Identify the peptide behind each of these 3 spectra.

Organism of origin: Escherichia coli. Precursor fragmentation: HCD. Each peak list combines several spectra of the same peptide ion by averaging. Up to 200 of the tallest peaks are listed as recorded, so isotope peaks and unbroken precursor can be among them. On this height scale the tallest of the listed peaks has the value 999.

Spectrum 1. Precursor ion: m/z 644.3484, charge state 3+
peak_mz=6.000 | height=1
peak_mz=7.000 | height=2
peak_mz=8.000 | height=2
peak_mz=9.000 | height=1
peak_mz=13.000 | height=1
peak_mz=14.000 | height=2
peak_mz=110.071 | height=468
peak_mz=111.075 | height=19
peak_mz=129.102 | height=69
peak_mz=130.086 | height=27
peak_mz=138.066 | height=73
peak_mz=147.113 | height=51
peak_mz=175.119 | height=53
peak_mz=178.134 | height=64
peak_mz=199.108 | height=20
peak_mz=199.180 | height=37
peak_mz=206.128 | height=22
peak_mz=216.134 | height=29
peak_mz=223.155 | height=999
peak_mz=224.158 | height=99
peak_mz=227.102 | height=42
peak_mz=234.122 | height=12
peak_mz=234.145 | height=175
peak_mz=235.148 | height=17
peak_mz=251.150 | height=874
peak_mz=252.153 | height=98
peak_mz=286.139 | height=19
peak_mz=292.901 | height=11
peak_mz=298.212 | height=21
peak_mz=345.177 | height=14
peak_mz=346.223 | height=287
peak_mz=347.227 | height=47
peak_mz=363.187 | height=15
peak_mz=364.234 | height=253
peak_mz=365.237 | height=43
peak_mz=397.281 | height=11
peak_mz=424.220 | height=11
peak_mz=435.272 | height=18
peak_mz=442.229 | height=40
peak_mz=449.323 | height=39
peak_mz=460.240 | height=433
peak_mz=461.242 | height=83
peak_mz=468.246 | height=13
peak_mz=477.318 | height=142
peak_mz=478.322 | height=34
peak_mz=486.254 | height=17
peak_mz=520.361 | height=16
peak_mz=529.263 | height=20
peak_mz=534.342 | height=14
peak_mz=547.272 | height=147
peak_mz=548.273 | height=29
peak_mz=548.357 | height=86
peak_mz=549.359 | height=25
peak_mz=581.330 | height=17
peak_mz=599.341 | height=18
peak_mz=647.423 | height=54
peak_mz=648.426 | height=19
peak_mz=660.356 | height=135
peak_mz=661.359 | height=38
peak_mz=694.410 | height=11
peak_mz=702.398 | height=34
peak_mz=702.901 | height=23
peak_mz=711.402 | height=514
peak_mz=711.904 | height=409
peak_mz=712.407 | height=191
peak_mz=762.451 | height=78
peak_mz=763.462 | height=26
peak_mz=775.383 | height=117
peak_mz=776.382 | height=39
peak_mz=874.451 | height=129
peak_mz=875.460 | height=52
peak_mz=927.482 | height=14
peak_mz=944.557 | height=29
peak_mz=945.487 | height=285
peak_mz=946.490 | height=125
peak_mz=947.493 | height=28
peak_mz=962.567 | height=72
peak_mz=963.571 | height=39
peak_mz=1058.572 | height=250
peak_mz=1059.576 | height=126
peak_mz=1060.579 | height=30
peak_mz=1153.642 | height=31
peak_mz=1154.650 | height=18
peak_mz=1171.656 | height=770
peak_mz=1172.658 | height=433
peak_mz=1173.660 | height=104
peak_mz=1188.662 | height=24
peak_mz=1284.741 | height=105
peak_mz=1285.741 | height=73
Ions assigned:
223.155,internal-HI-28
251.150,internal-HI
1171.656,y11
711.402,y13^2+
110.071,imm H
460.240,y4
1172.658,y11 M+1
711.904,y13^2+ M+1
945.487,y9
364.234,internal-HIL
1058.572,y10
712.407,y13^2+ M+2
234.145,y2
547.272,y5
477.318,internal-HILI
660.356,y6
874.451,y8
1059.576,y10 M+1
946.490,y9 M+1
775.383,y7
1284.741,y12
1173.660,y11 M+2
224.158,internal-HI-28 M+1
252.153,internal-HI M+1
461.242,y4 M+1
1285.741,y12 M+1
129.102,y1-18
875.460,y8 M+1
147.113,y1
365.237,internal-HIL M+1
227.102,internal-PE
442.229,y4-18
776.382,y7 M+1
661.359,y6 M+1
478.322,internal-HILI M+1
702.398,y13-18^2+
1153.642,y11-18
1060.579,y10 M+2
216.134,y2-18
548.273,y5 M+1
947.493,y9 M+2
130.086,y1-17
702.901,y13-18^2+ M+1
298.212,internal-LIA
199.108,internal-PE-28
529.263,y5-18
111.075,imm H M+1
286.139,internal-AVD
1154.650,y11-18 M+1
235.148,y2 M+1
363.187,y3
927.482,y9-18
345.177,y3-18
397.281,internal-LIAV
Leading candidate: M(ox)AYKHILIAVDLSPESK, probability 99%
Explained intensity: 87%
From protein: Universal stress protein A (uspA, P0AED0)

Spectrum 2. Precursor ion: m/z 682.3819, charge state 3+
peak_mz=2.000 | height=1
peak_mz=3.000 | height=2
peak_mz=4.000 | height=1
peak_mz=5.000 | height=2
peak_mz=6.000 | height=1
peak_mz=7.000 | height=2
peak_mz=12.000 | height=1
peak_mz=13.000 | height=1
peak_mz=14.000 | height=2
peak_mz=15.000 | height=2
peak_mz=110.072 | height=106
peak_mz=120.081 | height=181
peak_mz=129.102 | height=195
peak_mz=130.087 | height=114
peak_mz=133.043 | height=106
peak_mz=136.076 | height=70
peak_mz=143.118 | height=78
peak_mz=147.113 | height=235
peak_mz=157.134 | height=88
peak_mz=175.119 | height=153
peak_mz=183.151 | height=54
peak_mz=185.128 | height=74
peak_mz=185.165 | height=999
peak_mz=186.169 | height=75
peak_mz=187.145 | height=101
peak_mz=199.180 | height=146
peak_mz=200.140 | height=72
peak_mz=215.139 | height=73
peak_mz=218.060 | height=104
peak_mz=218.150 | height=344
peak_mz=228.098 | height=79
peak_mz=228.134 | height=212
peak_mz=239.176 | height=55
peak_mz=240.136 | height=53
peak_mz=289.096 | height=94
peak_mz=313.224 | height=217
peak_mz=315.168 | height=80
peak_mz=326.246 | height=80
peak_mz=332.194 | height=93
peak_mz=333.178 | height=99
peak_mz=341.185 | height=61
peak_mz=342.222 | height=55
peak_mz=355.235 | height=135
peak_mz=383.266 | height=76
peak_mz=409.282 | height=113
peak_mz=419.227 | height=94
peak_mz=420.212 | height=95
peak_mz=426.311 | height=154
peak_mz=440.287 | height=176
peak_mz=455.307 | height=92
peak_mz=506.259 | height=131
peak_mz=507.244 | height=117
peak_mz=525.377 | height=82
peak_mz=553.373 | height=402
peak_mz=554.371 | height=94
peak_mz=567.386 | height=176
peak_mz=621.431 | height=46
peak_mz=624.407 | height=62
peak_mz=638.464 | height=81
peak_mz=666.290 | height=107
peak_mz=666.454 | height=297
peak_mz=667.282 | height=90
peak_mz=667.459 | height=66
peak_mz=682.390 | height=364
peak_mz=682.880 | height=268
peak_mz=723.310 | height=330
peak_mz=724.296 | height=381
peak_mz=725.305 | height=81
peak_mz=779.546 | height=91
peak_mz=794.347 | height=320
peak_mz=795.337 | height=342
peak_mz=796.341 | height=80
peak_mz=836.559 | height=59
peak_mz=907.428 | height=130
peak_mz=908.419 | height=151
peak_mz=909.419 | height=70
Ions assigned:
185.165,a2
553.373,b6
724.296,y7
682.390,parent^3+
218.150,y2
795.337,y8
666.454,b7
147.113,y1
228.134,internal-GAV
129.102,y1-18
908.419,y9
355.235,internal-LLAG
507.244,y5
130.087,y1-17
133.043,imm C(cam)
218.060,internal-GC(cam)
187.145,internal-TL-28
333.178,y3
420.212,y4
289.096,internal-AGC(cam)
554.371,b6 M+1
779.546,b8
667.282,y6
157.134,internal-LA-28
525.377,a6
638.464,a7
725.305,y7 M+1
315.168,y3-18
326.246,b3
796.341,y8 M+1
383.266,b4
186.169,a2 M+1
185.128,internal-LA
215.139,internal-TL
200.140,y2-18
909.419,y9 M+1
667.459,b7 M+1
836.559,b9
Leading candidate: LVLGAVILGSTLLAGC(cam)SSN(deam)AK, probability 99%
Explained intensity: 64%
From protein: Major outer membrane lipoprotein Lpp (lpp, P69776)

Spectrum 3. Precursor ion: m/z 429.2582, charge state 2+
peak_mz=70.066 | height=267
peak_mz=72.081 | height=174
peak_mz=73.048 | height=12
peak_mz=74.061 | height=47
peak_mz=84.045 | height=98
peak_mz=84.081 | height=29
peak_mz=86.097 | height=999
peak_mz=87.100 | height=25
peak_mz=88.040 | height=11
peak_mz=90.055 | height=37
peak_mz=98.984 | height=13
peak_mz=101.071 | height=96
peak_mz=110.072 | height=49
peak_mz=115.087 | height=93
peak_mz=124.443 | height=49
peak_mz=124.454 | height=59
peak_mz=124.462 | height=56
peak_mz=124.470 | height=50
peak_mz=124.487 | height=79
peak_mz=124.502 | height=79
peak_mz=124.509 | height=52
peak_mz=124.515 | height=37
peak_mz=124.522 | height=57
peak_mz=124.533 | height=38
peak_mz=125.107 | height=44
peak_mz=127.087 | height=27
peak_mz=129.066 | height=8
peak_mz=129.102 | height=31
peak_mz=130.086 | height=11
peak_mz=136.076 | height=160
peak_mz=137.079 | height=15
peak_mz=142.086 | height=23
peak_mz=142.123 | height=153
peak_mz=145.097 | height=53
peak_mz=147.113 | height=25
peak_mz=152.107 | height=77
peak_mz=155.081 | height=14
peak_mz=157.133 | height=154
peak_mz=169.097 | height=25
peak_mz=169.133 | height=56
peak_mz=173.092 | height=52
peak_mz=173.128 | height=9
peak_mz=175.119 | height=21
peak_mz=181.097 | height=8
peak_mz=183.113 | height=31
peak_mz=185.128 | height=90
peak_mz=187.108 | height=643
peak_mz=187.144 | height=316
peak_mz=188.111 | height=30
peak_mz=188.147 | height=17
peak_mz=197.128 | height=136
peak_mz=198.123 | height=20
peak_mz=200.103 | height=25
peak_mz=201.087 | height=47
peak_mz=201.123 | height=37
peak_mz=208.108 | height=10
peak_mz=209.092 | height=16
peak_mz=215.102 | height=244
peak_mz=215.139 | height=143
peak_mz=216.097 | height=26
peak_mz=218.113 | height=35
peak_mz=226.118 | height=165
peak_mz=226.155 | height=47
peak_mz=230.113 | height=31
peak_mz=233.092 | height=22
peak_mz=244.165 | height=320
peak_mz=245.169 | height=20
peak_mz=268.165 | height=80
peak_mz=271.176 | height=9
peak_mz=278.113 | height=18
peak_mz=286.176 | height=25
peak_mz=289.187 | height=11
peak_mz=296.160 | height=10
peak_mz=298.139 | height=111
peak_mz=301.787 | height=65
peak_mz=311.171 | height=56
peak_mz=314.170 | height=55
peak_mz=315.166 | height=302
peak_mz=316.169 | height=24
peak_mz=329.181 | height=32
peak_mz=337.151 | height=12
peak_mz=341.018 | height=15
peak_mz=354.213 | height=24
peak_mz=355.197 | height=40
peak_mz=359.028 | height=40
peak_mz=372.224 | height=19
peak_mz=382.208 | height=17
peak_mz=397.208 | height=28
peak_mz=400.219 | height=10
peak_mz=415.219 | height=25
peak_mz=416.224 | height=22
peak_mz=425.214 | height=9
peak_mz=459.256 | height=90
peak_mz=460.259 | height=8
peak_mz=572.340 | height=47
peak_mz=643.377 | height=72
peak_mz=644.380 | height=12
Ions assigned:
86.097,imm L/I
244.165,y2
187.144,a2
70.066,imm P
215.139,b2
197.128,b2-18
84.045,imm Q-17
101.071,imm Q
459.256,y4
268.165,b3-18
643.377,y6
311.171,internal-LSQ-18
74.061,imm T
226.155,y2-18
572.340,y5
355.197,y3-17
329.181,internal-LSQ
129.102,y1-18
84.081,imm K-17
147.113,y1
286.176,b3
87.100,imm L/I M+1
354.213,y3-18
245.169,y2 M+1
372.224,y3
188.147,a2 M+1
644.380,y6 M+1
130.086,y1-17
400.219,internal-ALSQ
460.259,y4 M+1
Leading candidate: LTALSQPK, probability 99%
Explained intensity: 43%
From protein: Penicillin-binding protein 1B (mrcB, P02919)